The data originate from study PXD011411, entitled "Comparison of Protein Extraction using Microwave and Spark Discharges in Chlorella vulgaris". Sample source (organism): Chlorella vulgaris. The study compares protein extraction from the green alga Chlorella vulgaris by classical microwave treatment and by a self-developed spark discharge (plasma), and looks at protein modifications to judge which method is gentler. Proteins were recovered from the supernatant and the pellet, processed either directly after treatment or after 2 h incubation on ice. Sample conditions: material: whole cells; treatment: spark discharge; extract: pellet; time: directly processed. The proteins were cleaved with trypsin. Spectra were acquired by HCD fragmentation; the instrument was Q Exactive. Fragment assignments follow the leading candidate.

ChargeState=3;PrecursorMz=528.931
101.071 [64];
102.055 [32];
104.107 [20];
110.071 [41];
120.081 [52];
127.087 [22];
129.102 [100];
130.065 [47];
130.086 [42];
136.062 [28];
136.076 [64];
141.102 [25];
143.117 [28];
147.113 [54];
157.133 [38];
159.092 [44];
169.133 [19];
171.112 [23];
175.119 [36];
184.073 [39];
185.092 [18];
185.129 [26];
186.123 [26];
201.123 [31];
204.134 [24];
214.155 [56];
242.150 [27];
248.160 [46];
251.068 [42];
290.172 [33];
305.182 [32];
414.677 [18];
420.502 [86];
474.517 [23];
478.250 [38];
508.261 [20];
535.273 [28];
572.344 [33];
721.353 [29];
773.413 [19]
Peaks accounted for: 129.10 is y1-H2O, 101.07 is imm(Q), 147.11 is y1, 248.16 is y2, 159.09 is imm(W), 130.09 is y1-NH3, 110.07 is imm(H), 478.25 is y4, 102.06 is imm(E), 721.35 is y6, 508.26 is b4
ID: AKH(cam)NVQEGWTETK
Certainty: long shot
Runners-up: (cam)-AKHNVQEGWTETK (long shot)
The doubt is over which residue is modified.
Neutral mass: 1583.771 Da